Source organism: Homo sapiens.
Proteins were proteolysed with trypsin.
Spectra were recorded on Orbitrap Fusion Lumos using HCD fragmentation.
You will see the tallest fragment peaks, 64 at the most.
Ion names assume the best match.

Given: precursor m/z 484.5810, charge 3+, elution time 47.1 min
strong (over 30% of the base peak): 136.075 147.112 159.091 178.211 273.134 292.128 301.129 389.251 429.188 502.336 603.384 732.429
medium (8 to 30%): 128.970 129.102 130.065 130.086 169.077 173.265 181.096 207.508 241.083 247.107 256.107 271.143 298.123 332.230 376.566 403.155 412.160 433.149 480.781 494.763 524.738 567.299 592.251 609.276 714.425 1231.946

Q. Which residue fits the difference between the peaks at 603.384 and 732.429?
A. It works out to 129.045, which fits glutamate (E) (residue mass 129.043).

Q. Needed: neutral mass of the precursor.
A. Neutral mass: 1450.721 Da; formula: (m/z − 1.00728) × 3.

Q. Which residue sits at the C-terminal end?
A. K = lysine.

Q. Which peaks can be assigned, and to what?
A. 147.112 = y1 +K; 389.251 = y2 +K[+114.0429]; 502.336 = y3 +I; 603.384 = y4 +T; 732.429 = y5 +E; 301.129 = b2 +NW; 429.188 = b3 +Q; 592.251 = b4 +Y; 129.102 = y1-H2O; 130.086 = y1-NH3; 567.299 = y8-H2O 2+; 412.160 = b3-NH3; 273.134 = a2; 292.128 = internal QY; 136.075 = immonium Y; 159.091 = immonium W

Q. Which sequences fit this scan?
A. NWQYQETIK[+114.0429]K
Probability correct: 99%

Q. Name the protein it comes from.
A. 26S proteasome non-ATPase regulatory subunit 6 (PSMD6, Q15008), residues 363 to 372.

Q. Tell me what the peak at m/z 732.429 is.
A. m/z 732.429 is assigned as y5, that is, the last 5 residues (ETIKK), charge 1+.